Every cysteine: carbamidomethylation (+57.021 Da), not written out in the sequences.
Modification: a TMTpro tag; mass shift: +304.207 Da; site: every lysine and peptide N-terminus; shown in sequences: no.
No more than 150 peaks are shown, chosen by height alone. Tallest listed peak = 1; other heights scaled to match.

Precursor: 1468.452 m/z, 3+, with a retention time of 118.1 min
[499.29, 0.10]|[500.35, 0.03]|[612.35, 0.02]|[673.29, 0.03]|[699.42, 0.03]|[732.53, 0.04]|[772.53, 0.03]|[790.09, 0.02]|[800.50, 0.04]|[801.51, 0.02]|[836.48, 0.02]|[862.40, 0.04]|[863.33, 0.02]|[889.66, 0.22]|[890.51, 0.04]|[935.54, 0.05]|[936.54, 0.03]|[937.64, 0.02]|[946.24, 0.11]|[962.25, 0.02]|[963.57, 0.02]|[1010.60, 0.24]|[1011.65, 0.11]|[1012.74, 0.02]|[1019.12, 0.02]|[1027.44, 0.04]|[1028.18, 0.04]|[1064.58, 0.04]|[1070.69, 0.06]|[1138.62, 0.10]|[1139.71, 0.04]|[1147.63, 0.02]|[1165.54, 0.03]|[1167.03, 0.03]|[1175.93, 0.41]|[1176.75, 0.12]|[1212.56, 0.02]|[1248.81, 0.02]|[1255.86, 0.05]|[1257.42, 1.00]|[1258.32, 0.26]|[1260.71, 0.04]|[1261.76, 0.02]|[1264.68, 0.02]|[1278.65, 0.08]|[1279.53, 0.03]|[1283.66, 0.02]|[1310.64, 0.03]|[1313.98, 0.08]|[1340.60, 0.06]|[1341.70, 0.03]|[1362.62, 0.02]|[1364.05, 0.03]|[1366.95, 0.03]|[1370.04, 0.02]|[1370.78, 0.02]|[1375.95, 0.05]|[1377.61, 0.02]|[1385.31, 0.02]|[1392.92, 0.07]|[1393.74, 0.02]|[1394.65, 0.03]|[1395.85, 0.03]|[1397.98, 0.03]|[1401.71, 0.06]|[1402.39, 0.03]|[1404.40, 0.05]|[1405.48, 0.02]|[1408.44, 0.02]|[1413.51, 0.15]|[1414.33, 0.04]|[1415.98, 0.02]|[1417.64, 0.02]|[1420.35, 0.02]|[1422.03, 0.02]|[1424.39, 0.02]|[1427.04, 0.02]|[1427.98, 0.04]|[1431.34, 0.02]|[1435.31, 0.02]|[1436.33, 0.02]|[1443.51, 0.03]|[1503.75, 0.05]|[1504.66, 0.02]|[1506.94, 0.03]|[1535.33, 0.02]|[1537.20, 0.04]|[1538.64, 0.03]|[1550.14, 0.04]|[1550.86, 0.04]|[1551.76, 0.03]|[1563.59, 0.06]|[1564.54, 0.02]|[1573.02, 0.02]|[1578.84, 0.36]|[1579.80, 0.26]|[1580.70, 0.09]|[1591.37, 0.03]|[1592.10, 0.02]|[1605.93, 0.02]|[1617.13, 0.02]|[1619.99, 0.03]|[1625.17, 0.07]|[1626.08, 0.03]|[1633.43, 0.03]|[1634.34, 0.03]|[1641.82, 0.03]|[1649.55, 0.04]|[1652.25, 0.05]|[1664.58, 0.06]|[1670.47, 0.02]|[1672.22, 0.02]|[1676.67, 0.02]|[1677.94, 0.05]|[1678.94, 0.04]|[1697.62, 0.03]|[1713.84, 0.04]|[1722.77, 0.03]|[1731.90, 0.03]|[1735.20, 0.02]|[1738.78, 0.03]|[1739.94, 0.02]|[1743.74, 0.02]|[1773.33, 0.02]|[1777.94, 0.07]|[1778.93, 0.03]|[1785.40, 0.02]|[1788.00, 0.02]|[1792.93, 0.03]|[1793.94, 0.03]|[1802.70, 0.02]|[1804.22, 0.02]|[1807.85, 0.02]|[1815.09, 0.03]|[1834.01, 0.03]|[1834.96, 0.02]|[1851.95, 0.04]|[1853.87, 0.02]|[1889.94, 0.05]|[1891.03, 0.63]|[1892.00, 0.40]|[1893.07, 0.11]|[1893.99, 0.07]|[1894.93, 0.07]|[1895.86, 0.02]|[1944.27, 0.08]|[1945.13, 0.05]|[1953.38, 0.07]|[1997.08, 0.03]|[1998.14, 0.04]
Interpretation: AWQTATTTLNASNLIYPIFVTDVPDDIQPITSLPGVAR [high, 99%]
Elemental formula: C194[13C]7H317N47[15N]2O61
Theoretical neutral mass: 4402.3385 Da
Protein: Delta-aminolevulinic acid dehydratase (ALAD, P13716)
Location: 18-55
Protein's organism: Homo sapiens
Fragment ions:
mz,ion
1257.42,y23++
1891.03,b15
1175.93,y22++
1892.00,b15 13C
1578.84,y15
1579.80,y15 13C
1010.60,y10
889.66,b14++
1413.51,b23++
1011.65,y10 13C
946.24,b15++
499.29,y5
1138.62,y11
1278.65,b9
1777.94,b14
1677.94,y16
1139.71,y11 13C
1260.71,b9-H2O
800.50,y8
1678.94,y16 13C
1064.58,b7
862.40,b5
1550.86,b12
1165.54,b8
1793.94,y17 13C
1778.93,b14 13C
699.42,y7
1279.53,b9 13C
1792.93,y17
500.35,y5 13C
1551.76,b12 13C
963.57,b6
1670.47,y31++
801.51,y8 13C
1147.63,b8-H2O
863.33,b5 13C
612.35,y6

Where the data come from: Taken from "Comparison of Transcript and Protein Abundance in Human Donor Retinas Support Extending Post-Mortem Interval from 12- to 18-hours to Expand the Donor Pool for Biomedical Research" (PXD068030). The sample was sourced from Homo sapiens. Recorded for this sample: material: retina (macular punch inferior to fovea); mixed in multiplex: post-mortem interval 12 h and 18 h, 7 donors; fraction: high pH fraction 32% acetonitrile. Protein cleavage by trypsin. The instrument was Orbitrap Eclipse, and the fragmentation method was CID. Fragment masses are of low resolution, good to about 0.5 m/z.